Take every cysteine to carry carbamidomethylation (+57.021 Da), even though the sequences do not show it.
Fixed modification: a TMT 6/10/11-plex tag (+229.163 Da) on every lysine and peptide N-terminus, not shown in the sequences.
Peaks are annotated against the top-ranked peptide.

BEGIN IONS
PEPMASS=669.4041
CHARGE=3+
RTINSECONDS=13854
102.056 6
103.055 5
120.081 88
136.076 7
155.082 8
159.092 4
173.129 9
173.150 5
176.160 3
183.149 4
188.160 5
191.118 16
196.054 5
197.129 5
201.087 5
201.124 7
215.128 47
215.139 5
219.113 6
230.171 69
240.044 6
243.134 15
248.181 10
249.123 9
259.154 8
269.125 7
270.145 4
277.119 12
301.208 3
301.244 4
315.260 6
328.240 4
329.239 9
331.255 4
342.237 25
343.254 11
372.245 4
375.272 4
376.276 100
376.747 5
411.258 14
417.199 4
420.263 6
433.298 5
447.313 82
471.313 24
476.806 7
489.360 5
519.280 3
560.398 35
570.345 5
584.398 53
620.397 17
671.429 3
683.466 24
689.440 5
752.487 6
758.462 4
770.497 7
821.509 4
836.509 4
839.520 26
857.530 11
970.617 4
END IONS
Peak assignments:
ion	m/z
y(1)	376.276
y(2)	447.313
y(3)	560.398
y(4)	689.440
y(5)	836.509
b(1)	343.254
b(2)	471.313
b(3)	584.398
b(4)	683.466
b(5)	770.497
b(6)	857.530
b(7)	970.617
y(4)-H2O	671.429
b(5)-H2O	752.487
b(6)-H2O	839.520
a(1)	315.260
int SL-CO	173.129
int AF-CO	191.118
int EA	201.087
int SL	201.124
int LE-CO	215.139
int AF	219.113
int LE	243.134
int FE-CO	249.123
int FE	277.119
int SSLE	417.199
E immonium	102.056
F immonium	120.081
tag ion	230.171
Suggested sequence: IQLVSSLEAFELAK
Match confidence: confident, 99%
Competing matches: none
Elemental formula: C87[13C]8H158N18[15N]2O26
Calculated mass: 2005.1865 Da
Intensity explained: 71%
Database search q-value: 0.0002
Protein: Tic22-like family protein (EMIHUDRAFT_196543, R1C7W5)
Position in protein: 271-284
Order not fixed by the main ion series: E8-A9

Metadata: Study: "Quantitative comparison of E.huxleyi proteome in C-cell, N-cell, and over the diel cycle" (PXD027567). The sample analysed here came from Emiliania huxleyi. Cells sonicated in SDS buffer, FASP/on-filter tryptic digest, TMT labelling, C18 desalting; nanoLC (EASY-nLC 1000, C18, 4 h gradient) on Q Exactive HF. Protein digestion was performed with trypsin. Fragmentation by HCD; spectra measured on Q Exactive HF.